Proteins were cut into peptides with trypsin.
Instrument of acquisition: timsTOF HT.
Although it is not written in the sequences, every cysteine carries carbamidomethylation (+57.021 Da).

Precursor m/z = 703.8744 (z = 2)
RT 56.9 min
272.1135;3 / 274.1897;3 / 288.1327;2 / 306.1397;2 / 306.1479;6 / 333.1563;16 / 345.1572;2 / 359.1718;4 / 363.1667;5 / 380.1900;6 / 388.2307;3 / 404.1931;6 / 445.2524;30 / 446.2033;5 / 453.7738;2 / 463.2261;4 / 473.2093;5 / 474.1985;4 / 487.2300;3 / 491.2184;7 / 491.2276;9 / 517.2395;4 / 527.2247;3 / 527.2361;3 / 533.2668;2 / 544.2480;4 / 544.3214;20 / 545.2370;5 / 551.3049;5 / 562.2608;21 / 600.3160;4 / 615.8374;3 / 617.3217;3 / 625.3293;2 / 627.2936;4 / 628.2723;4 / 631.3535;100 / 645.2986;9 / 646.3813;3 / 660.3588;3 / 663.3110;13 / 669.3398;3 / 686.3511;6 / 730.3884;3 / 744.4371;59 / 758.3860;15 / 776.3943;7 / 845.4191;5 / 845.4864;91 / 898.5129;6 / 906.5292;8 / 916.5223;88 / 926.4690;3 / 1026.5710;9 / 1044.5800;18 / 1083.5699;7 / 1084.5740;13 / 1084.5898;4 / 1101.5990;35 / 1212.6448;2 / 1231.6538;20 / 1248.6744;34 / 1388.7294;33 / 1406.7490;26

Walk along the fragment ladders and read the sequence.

The precursor ion at m/z 703.8744 carries charge 2+, so its neutral mass is 1405.734 Da.

y ladder as read from the C-terminus, with water plus a proton (19.018) as the base:
y2 274.1897: +255.1719 = tentatively R + V, order unknown
y3 388.2307: +114.0410 = N
y4 445.2524: +57.0217 = G
y5 544.3214: +99.0690 = V
y6 631.3535: +87.0321 = S
y7 744.4371: +113.0836 = L/I
y8 845.4864: +101.0493 = T
y9 916.5223: +71.0359 = A
y10 1044.5800: +128.0577 = Q
y11 1101.5990: +57.0190 = G
y12 1248.6744: +147.0754 = F
From the last y ion up to MH+: 158.07 = tentatively A + S, or G + T, order unknown

b ladder from the N-terminus, baseline proton = 1.007:
b? 306.1479: +305.1406 = a gap of unknown composition
b? 363.1667: +57.0188 = G
b? 491.2276: +128.0609 = Q
b? 562.2608: +71.0332 = A
b? 663.3110: +101.0502 = T
b? 776.3943: +113.0833 = L/I

Reading, N- to C-terminus: (158.07 Da)FGQATLSVGN(255.1719 Da) (unresolved stretches are given as masses). L is written for L/I.

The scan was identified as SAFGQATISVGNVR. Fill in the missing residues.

The gap of 158.07 is SA, calculated 158.069.
The gap of 255.1719 is VR, calculated 255.170.
Its calculated mass is 1405.731 Da, and the precursor gives 1405.734.

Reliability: 99%
Labelled peaks: y6 at 631.35, y8 at 845.49, y9 at 916.52, y7 at 744.44, y11 at 1101.60, y12 at 1248.67, y4 at 445.25, precursor at 1406.75, b6 at 562.26, y5 at 544.32, y12-NH3 at 1231.65, y10 at 1044.58, int FGQ at 333.16, b8-H2O at 758.39, y11-NH3 at 1084.57, b7 at 663.31, b7-H2O at 645.30, y10-H2O at 1026.57, b5 at 491.23, b8 at 776.39, y9-H2O at 898.51, int AFGQ at 404.19, b3 at 306.15, y11++ at 551.30, b6-NH3 at 545.24, b9-H2O at 845.42, b4 at 363.17, b6-H2O at 544.25, b5-NH3 at 474.20, y12-H2O++ at 615.84, y13++ at 660.36, y3 at 388.23, y2 at 274.19, b4-H2O at 345.16, b3-H2O at 288.13